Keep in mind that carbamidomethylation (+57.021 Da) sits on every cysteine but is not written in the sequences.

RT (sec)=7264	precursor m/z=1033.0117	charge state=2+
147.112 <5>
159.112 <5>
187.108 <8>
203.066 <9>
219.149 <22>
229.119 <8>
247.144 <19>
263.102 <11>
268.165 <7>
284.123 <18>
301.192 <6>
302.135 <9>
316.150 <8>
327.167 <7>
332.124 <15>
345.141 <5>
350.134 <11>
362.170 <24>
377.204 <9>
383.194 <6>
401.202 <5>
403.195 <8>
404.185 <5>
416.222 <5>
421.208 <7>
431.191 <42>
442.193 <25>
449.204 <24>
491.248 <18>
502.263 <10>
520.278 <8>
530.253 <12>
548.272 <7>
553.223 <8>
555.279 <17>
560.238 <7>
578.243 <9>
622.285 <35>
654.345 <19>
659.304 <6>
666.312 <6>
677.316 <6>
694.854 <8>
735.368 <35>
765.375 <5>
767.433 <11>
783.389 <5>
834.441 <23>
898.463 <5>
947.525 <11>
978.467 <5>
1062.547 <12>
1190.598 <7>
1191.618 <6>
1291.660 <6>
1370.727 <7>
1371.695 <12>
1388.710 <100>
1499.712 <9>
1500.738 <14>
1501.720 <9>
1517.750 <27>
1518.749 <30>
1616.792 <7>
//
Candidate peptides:
  VFDSVEPTQDIVIMNTEK [secure]
Monoisotopic mass: 2064.0085 Da; Mass error: +0.2 ppm; Matched intensity: 83%; Bonds covered: 15 of 17; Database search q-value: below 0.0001; Protein match: EfeO-type cupredoxin-like domain-containing protein (Bd0792, Q6MPQ5)
Assigned peaks:
mz,ion
147.112,y1
159.112,internal SV-CO
187.108,internal SV
203.066,internal DS
219.149,a2
229.119,internal VE
247.144,b2
263.102,internal FD
284.123,internal DSV-H2O
302.135,internal DSV
316.150,internal SVE
327.167,internal PTQ
332.124,internal FDS-H2O
345.141,internal TQD
350.134,internal FDS
362.170,b3
377.204,y3
421.208,a4
431.191,b4-H2O
442.193,internal PTQD
449.204,b4
491.248,y4
520.278,a5
530.253,b5-H2O
548.272,b5
555.279,internal PTQDI
622.285,y5
654.345,internal PTQDIV
659.304,b6-H2O
677.316,b6
694.854,y12++
735.368,y6
834.441,y7
947.525,y8
1062.547,y9
1190.598,y10
1291.660,y11
1371.695,y12-NH3
1388.710,y12
1500.738,y13-NH3
1517.750,y13
1518.749,y13 13C
1616.792,y14

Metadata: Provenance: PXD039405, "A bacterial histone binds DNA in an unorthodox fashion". Conditions of this sample: organism: Bdellovibrio bacteriovorus; material: cells; extract: whole cell extract; method: Q Exactive, HCD, 120 min gradient. Digestion: trypsin. Precursor fragmentation: HCD.